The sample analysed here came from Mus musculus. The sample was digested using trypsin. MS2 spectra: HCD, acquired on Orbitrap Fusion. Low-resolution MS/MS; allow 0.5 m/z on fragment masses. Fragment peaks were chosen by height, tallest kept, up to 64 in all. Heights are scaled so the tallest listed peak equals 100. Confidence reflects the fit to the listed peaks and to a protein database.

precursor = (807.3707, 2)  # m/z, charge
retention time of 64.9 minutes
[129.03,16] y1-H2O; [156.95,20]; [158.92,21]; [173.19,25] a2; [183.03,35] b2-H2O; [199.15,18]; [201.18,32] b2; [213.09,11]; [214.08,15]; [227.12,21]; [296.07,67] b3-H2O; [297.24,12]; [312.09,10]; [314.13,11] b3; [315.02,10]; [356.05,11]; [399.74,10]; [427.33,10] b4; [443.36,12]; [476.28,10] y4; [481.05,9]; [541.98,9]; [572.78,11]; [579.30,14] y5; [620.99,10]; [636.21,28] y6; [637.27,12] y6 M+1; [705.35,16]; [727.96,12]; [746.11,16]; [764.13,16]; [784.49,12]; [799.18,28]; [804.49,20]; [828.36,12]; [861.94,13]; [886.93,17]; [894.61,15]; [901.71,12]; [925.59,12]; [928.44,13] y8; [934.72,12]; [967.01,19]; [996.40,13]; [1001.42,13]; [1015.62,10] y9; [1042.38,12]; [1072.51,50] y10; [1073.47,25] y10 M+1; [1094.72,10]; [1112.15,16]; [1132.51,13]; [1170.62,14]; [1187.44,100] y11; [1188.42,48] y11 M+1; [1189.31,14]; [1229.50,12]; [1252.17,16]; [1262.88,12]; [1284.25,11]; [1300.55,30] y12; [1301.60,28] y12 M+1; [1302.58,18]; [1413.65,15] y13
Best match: VTLLDGSEYGCDVDK (high)
Molecular formula: C68H108N16O27S; Error: -1.4 ppm; Bonds covered: 9 of 14; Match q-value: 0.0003